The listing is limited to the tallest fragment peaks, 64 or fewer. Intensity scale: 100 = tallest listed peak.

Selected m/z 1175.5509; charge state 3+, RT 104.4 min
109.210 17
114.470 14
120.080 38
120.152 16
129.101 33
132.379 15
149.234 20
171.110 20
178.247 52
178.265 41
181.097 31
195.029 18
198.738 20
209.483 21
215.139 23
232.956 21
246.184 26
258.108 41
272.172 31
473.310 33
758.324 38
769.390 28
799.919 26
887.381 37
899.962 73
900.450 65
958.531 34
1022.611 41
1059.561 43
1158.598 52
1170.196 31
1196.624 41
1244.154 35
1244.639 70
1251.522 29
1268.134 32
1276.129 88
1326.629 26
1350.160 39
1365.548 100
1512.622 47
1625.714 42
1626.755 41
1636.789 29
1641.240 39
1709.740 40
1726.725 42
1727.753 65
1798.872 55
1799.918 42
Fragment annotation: 246.18 = y2 | 473.31 = y4 | 958.53 = y9 | 1059.56 = y10 | 1196.62 = y11 | 1798.87 = y16 | 899.96 = y16++ | 1276.13 = y22++ | 758.32 = b6 | 887.38 = b7 | 1365.55 = b11 | 1512.62 = b12 | 1625.71 = b13 | 1726.73 = b14 | 129.10 = y1-H2O | 1709.74 = b14-NH3 | 215.14 = internal-LT | 120.08 = F immonium
Peptide call: DRLEEDESFEDFLTPQTEFHTDAIADLNVK (0.90)
Formula: C154H230N38O57
Monoisotopic mass: 3523.6267 Da
Precursor error: +1.2 ppm
Share of listed intensity explained: 44%
Bonds covered: 12 of 29
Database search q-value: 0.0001
Precursor neutral mass: 3523.631 Da
Order not fixed by the main ion series: D1-D6, F9-D11, P15-F19, D22-D26, L27-N28, V29-K30

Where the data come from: Conditions of this sample: organism: Saccharomyces cerevisiae. Digest: trypsin. Fragmentation method: HCD.